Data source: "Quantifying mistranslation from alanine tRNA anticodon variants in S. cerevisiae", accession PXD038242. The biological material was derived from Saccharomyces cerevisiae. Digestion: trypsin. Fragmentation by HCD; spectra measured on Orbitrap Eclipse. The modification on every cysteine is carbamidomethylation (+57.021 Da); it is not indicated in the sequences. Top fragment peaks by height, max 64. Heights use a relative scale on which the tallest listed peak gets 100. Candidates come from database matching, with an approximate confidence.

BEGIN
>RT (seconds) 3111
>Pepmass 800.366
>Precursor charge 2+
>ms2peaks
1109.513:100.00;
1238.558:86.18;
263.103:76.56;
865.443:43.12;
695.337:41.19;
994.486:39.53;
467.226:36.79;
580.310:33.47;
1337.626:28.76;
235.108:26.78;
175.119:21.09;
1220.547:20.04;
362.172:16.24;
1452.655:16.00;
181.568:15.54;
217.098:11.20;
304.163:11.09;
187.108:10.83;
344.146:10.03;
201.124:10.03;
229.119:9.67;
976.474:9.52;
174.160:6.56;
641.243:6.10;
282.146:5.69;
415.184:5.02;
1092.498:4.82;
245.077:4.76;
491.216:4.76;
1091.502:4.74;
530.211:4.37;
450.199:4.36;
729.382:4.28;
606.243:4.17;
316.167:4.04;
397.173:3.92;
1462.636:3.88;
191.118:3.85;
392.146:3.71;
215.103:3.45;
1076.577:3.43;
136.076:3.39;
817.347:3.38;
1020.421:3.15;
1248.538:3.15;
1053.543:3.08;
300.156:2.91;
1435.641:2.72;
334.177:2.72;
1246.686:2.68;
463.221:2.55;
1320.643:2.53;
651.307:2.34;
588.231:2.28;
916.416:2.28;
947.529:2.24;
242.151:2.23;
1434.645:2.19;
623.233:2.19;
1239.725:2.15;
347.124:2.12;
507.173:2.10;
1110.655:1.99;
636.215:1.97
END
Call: FDVEDEK(+42.01)DIYER, 99%
Mods: acetylation on K7 | Chemical formula: C70H102N16O27 | Calculated mass: 1598.7100 Da | Intensity explained: 88% | Cleavages seen: 11 of 11 | Order not fixed by the main ion series: none
Interpreted peaks:
  136.076 immonium Y
  175.119 y1
  187.108 internal DV-28
  201.124 internal VE-28
  215.103 internal DV
  229.119 internal VE
  235.108 a2
  245.077 internal ED
  263.103 b2
  282.146 internal EK(+42.01)-18
  300.156 internal EK(+42.01)
  304.163 y2
  334.177 a3
  344.146 internal DVE
  362.172 b3
  397.173 internal DEK(+42.01)-18
  415.184 internal DEK(+42.01)
  450.199 y3-17
  463.221 a4
  467.226 y3
  491.216 b4
  530.211 internal DEK(+42.01)D
  580.310 y4
  588.231 b5-18
  606.243 b5
  695.337 y5
  865.443 y6
  976.474 y7-18
  994.486 y7
  1020.421 b8
  1091.502 y8-18
  1092.498 y8-17
  1109.513 y8
  1220.547 y9-18
  1238.558 y9
  1337.626 y10
  1434.645 y11-18
  1435.641 y11-18 M+1
  1452.655 y11